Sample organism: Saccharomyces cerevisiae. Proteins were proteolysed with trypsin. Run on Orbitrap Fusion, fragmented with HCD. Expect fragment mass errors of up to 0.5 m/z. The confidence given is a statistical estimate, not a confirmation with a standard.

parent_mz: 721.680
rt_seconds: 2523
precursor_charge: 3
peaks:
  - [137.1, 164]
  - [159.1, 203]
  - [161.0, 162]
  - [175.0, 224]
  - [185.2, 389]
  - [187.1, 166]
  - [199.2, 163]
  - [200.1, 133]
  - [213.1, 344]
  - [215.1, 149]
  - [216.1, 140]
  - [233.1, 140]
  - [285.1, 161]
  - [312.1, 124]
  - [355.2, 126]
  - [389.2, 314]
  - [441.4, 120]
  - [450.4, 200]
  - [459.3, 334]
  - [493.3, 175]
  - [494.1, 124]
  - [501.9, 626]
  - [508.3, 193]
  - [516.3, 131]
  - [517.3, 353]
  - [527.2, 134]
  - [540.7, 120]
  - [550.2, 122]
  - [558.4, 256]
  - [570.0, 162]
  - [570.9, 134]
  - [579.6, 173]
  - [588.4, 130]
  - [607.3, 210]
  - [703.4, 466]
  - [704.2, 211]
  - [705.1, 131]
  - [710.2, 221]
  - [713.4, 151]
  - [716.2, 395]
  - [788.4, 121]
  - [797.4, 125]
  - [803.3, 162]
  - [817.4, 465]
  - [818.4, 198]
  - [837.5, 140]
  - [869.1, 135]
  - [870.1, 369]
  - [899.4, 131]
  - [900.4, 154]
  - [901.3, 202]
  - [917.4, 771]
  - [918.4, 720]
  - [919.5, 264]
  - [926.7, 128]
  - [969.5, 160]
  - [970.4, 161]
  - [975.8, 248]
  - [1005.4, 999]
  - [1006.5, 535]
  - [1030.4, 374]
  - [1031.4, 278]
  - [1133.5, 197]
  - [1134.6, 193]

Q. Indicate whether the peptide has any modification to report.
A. No.

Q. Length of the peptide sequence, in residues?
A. The peptide has 18 residues.

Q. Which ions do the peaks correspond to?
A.
- 159.1: imm. W
- 161.0: a2
- 175.0: y1
- 389.2: y3
- 459.3: b8^2+
- 517.3: y4
- 527.2: b5
- 558.4: y9-18^2+
- 579.6: b10^2+
- 703.4: y5
- 704.2: y5 isotope
- 803.3: b7
- 817.4: y6
- 818.4: y6 isotope
- 899.4: b8-18
- 900.4: y7-18
- 917.4: b8
- 1005.4: y8
- 1006.5: y8 isotope
- 1030.4: b9
- 1133.5: y9

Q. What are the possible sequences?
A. TSSNHFENIQSTNWQTLR
Confidence in the match: near certain

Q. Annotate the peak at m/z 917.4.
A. The ion b8 gives the peak at m/z 917.4; it corresponds to the first 8 residues (TSSNHFEN), charge 1+.